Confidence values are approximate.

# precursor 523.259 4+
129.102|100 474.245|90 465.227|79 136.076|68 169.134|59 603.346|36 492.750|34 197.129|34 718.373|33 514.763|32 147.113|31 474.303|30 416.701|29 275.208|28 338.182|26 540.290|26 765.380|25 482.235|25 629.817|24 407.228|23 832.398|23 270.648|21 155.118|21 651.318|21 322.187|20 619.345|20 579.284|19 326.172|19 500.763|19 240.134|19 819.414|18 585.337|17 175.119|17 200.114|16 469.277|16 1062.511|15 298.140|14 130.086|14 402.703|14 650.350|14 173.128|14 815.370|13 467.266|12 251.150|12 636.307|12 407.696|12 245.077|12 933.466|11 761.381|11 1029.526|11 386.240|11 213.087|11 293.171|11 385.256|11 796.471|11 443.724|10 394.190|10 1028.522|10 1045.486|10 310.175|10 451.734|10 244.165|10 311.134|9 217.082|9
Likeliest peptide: [Carbamyl]-RKPDYEPVENTDEAQKK, probability 99%
Mods: carbamylation on the N-terminus | Formula: C88H140N26O33 | Bonds covered: 12 of 16 | Measured neutral mass: 2089.007 Da | Order not shown by the fragments: K2-D4, Y5-E6, A14-Q15
Fragment matches:
129.102 y1-H2O+
130.086 y1-NH3+
136.076 Imm-Y
147.113 y1+
169.134 int. PV-CO
197.129 int. PV
200.114 b1+
213.087 int. PD
217.082 int. TD
245.077 int. DE
270.648 b4++
275.208 y2+
293.171 y5-H2O++
326.172 int. EPV
385.256 y3-H2O+
386.240 y3-NH3+
407.696 b6-H2O++
416.701 b6++
465.227 b7++
474.303 y4+
514.763 b8++
540.290 b4+
579.284 b9++
585.337 y5-H2O+
603.346 y5+
629.817 y11++
636.307 b10++
718.373 y6+
815.370 b6-NH3+
819.414 y7+
832.398 b6+
933.466 y8+
1028.522 b8+
1029.526 b8+ isotope
1045.486 y9-NH3+
1062.511 y9+

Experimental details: The sample material stems from Homo sapiens. Sample conditions: clinical group: histologically normal; time: fetal; material: ovary; extract: basic reversed-phase peptide fractionation; method: basic reversed-phase fractionation, LTQ Orbitrap Elite; fraction: 04. Enzyme: trypsin. These are HCD spectra.